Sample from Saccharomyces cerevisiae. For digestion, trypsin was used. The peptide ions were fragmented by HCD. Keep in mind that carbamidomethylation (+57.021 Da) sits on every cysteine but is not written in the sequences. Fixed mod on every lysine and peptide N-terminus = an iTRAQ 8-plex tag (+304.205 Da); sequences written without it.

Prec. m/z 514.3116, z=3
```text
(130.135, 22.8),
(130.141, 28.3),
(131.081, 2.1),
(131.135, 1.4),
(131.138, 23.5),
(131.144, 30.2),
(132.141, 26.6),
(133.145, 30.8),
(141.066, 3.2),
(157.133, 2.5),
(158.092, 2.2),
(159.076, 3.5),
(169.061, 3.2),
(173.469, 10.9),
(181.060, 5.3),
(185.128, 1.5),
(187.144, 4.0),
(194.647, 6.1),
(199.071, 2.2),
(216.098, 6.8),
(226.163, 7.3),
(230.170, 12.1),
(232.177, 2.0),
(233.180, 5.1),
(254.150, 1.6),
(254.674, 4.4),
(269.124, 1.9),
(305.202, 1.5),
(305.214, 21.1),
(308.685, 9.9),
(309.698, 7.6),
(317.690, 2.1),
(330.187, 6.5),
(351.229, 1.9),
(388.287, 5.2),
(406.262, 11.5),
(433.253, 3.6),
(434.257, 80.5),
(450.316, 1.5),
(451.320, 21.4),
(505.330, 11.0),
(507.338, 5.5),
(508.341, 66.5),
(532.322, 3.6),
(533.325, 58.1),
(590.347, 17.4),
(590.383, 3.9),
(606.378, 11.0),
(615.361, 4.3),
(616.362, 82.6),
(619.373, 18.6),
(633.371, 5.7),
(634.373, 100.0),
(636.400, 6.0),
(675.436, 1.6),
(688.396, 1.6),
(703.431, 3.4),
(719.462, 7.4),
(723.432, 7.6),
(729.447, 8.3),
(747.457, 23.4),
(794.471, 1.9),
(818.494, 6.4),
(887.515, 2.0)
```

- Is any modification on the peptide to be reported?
  No, there is none to report.

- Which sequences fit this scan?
  1) EVTLASQGK	0.99

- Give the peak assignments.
  int(AS-CO) at 131.081, int(AS-H2O) at 141.066, int(LA-CO) at 157.133, int(AS) at 159.076, int(LA) at 185.128, int(SQ) at 216.098, y1++ at 226.163, y2++ at 254.674, whole tag at 305.214, a1 at 406.262, b1 at 434.257, y1 at 451.320, a2 at 505.330, y2 at 508.341, b2 at 533.325, a3 at 606.378, b3-H2O at 616.362, y3-NH3 at 619.373, b3 at 634.373, y3 at 636.400, a4 at 719.462, y4 at 723.432, b4-H2O at 729.447, b4 at 747.457, y5 at 794.471, b5 at 818.494, b6-H2O at 887.515

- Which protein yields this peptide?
  Phosducin-like protein 2 (PLP2, Q12017), residues 110 to 118.

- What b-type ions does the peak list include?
  b1, b2, b3, b4 and b5.

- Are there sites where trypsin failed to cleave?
  Missed cleavages: none.